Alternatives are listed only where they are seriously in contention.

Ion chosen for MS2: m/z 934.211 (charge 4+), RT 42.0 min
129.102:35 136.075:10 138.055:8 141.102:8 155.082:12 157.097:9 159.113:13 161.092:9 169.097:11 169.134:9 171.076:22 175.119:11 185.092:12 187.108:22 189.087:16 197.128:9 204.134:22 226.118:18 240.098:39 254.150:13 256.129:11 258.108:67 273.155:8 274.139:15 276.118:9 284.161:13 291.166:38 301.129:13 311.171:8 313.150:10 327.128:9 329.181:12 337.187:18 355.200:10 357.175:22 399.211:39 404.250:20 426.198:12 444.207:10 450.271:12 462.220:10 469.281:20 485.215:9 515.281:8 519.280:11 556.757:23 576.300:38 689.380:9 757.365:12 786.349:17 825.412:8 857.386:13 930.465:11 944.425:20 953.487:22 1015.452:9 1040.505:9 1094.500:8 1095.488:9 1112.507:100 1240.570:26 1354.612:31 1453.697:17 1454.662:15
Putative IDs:
#1 STSVSPVSGKPMQQPSQSPGVTIVNGAPASASQGDHSR (very likely, 90%)
Elemental formula: C154H253N49O57S
Monoisotopic mass: 3732.8126 Da
Cleavages seen: 12 of 37
Precursor neutral mass: 3732.815 Da
Residues the ladder does not order: S1-T2, V4-S5, P6-V24, G26-A27, S32-D35, H36-S37
Peak assignments:
129.102: internal GV-CO
141.102: internal AP-CO
155.082: internal PG
157.097: internal GV
159.113: internal SV-CO
161.092: a2+
169.097: internal AP
169.134: internal PV-CO
171.076: b2-H2O+
175.119: y1+
185.092: internal SP
187.108: internal SV
189.087: b2+
197.128: internal PV
226.118: internal QP
254.150: internal PGV
256.129: internal PAS
258.108: b3-H2O+
273.155: internal SGK
274.139: internal SVS
276.118: b3+
284.161: internal VSP
313.150: internal QPS
355.200: internal PGVT
357.175: b4-H2O+
399.211: y3+
444.207: b5-H2O+
462.220: b5+
469.281: internal PVSGK
485.215: internal PMQQ
556.757: y11++
786.349: y7+
825.412: y17-H2O++
857.386: y8+
944.425: y9+
1015.452: y10+
1094.500: y11-H2O+
1095.488: y11-NH3+
1112.507: y11+
1240.570: y13+
1354.612: y14+

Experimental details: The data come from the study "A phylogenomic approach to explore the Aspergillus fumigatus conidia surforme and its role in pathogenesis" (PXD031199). Trypsin shaving of 1e9 conidia for 5 min at 37 C, filtered, acidified, dried; nanoLC (C18, 90 min gradient) on Q Exactive HF, Top15 DDA, positive mode. Sample conditions: material: conidial surface peptides (trypsin shaving); medium: potato dextrose agar. Protease: trypsin. For these measurements the instrument was Q Exactive HF.